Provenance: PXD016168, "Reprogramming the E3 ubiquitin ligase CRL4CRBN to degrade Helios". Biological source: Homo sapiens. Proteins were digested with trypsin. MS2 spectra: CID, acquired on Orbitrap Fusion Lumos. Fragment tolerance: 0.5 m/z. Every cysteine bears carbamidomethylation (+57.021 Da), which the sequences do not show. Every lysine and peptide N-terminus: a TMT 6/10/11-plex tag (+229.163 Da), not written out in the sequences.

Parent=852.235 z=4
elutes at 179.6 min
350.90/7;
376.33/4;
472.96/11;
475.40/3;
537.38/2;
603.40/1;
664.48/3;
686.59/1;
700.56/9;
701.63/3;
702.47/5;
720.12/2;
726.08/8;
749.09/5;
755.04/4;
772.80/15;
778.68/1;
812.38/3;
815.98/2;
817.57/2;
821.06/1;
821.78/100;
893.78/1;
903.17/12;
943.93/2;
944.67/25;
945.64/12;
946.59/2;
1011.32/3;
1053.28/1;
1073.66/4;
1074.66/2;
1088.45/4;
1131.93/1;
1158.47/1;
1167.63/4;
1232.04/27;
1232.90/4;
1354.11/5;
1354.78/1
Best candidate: NIVHCDLKPENVLLASAEPFPQVK
Match probability: 0.90
Lower-ranked matches: none found
Mods: only the fixed ones
Share of listed intensity explained: 81%
Protein: Serine/threonine-protein kinase D3 (PRKD3, O94806)
Protein positions: 694-717
Organism: Homo sapiens
Measured neutral mass: 3404.911 Da
Assigned peaks: 821.78 [b18^3], 1232.04 [b18^2], 944.67 [y6], 772.80 [b17-18^3 or b17-17^3], 903.17 [b20^3], 945.64 [y6 M+1], 472.96 [y6^2], 700.56 [y4], 350.90 [y4^2], 1354.11 [b20^2], 1088.45 [b15^2], 1073.66 [y7], 376.33 [y1], 664.48 [b13^3], 701.63 [y4 M+1], 475.40 [y2], 1074.66 [y7 M+1]